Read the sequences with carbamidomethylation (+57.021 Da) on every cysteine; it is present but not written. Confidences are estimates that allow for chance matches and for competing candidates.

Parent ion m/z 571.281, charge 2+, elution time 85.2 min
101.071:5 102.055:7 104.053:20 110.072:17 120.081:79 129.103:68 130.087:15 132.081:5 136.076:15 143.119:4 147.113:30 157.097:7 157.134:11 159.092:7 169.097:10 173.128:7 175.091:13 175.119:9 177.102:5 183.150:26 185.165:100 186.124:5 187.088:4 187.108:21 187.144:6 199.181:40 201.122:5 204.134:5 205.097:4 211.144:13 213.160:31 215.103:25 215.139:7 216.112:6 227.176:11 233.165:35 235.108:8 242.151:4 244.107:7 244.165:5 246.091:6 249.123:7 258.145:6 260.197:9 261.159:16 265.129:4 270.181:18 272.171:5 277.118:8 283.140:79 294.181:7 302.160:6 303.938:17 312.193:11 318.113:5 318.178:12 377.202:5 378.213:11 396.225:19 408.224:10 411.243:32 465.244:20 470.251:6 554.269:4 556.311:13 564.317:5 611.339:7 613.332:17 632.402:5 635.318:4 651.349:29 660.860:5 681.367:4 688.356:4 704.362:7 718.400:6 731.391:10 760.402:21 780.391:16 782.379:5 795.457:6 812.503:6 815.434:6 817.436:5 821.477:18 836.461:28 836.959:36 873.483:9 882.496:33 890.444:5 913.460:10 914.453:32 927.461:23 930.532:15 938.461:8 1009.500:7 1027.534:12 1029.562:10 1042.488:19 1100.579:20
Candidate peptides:
1. VDFESVFGNK [99%]
Modifications: none
Chemical formula: C52H76N12O17
Bonds covered: 9 of 9
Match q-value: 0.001
From protein: Phosphatidylinositol-binding clathrin assembly protein (Picalm, Q7M6Y3)
Protein positions: 487-496
Organism: Mus musculus
Specificity: one end was not made by the enzyme
Assignments:
immonium F: 120.081
y1-H2O: 129.103
y1: 147.113
y6: 651.349
b2: 215.103
y8: 927.461
a2: 187.108
y4: 465.244
y9: 1042.488
y2: 261.159
y7: 780.391
y1-NH3: 130.087
y3: 318.178
immonium E: 102.055
y5: 564.317

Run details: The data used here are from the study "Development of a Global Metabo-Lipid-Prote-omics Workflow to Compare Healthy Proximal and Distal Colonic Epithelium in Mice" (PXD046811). Material from Mus musculus was analysed. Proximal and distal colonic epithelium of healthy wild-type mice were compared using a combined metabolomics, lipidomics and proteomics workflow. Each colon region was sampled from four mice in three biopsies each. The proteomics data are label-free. Conditions of this sample: genotype: wild type; health: healthy. Cleavage enzyme: trypsin. Instrument: Q Exactive HF-X (fragmentation by HCD).